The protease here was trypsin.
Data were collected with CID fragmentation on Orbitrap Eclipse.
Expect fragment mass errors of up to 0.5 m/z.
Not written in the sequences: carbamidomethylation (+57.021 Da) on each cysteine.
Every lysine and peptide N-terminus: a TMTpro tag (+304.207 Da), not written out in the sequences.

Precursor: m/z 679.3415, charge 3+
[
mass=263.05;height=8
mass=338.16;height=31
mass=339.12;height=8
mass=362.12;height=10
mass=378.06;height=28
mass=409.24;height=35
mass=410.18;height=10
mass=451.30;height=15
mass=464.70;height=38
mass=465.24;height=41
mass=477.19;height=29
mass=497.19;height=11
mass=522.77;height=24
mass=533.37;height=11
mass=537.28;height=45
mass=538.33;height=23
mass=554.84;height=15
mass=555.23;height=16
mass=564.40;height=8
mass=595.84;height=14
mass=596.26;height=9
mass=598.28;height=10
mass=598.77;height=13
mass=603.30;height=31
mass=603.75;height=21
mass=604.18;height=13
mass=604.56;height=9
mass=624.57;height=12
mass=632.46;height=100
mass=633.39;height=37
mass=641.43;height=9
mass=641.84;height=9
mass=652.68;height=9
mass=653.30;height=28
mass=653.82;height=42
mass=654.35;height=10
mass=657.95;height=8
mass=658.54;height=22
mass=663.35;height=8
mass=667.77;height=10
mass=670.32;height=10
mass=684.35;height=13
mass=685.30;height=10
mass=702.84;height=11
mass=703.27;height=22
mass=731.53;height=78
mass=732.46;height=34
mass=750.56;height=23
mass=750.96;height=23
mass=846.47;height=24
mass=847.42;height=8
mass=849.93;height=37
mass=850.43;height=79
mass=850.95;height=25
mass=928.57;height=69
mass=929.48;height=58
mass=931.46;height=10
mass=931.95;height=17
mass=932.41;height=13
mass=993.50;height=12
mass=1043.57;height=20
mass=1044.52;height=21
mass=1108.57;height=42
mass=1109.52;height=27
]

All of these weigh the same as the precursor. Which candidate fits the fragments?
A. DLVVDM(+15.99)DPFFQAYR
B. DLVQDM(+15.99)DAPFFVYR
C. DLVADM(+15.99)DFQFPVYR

Select A (DLVVDM(+15.99)DPFFQAYR). b and y ions with a match: 16 for A, 5 for B and 6 for C.

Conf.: 0.99
Explained peaks: y2 = 338.16, y3 = 409.24, y3 isotope = 410.18, y7^2+ = 464.70, b2 = 533.37, y4 = 537.28, b7^2+ = 554.84, y9^2+ = 595.84, b8^2+ = 603.30, b3 = 632.46, b3 isotope = 633.39, y10^2+ = 653.30, y5 = 684.35, y11^2+ = 702.84, b4 = 731.53, b4 isotope = 732.46, b10^2+ = 750.56, b5 = 846.47, b5 isotope = 847.42, b12^2+ = 849.93, y7 = 928.57, b13^2+ = 931.95, b6 = 993.50, y8 = 1043.57, b7 = 1108.57, b7 isotope = 1109.52